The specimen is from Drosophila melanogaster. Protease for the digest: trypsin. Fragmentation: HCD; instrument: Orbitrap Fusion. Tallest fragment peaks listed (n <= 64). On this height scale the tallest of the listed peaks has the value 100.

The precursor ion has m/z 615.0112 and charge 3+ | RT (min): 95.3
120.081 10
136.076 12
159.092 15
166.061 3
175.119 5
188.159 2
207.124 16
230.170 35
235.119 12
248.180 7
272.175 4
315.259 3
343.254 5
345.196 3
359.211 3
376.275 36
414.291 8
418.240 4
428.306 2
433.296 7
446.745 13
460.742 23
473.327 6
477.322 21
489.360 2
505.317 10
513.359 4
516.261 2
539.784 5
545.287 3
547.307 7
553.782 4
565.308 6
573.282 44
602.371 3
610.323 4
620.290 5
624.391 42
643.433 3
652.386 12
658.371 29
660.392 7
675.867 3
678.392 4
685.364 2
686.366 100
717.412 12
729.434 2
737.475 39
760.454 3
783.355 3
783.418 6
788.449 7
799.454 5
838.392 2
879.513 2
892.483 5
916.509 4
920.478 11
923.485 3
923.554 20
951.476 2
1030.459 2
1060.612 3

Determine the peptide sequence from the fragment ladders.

Since the precursor at m/z 615.0112 has charge 3+, its neutral mass is 1842.012 Da.

y series, read from the C-terminus, starting from water plus a proton (19.018):
y1 376.275: +357.257 = K(+229.16)
y2 477.322: +101.047 = T
y3 624.391: +147.069 = F
y4 737.475: +113.084 = L/I
y5 923.554: +186.079 = W
y6 1060.612: +137.058 = H
Interval from the last y ion to the full peptide (MH+): 782.41 = unidentified residues

With a proton (1.007) as the starting point, the b ladder from the N-terminus reads:
b1 345.196: +344.189 = D with the terminal +229.16
b3 516.261: +171.065 = possibly G + N
b4 573.282: +57.021 = G
b5 686.366: +113.084 = L/I
b6 783.418: +97.052 = P
b7 920.478: +137.060 = H

Putting the steps together: [TMT6plex]-D[gap 171.065]GLPHWLFTK[TMT6plex]. This is not a full sequence. L is written for L/I.

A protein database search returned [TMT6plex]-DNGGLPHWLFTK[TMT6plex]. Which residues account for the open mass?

Gap 171.065 -> NG (171.064)
The whole peptide comes to 1842.019 Da, against 1842.012 measured.

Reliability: 0.99
Assignments:
m/z 120.081: F immonium
m/z 159.092: W immonium
m/z 207.124: internal PH-CO
m/z 230.170: cleaved tag
m/z 235.119: internal PH
m/z 345.196: b1
m/z 376.275: y1
m/z 460.742: b7++
m/z 477.322: y2
m/z 516.261: b3
m/z 545.287: a4
m/z 553.782: b8++
m/z 573.282: b4
m/z 610.323: b9++
m/z 624.391: y3
m/z 658.371: a5
m/z 686.366: b5
m/z 737.475: y4
m/z 783.418: b6
m/z 892.483: a7
m/z 920.478: b7
m/z 923.554: y5
m/z 1060.612: y6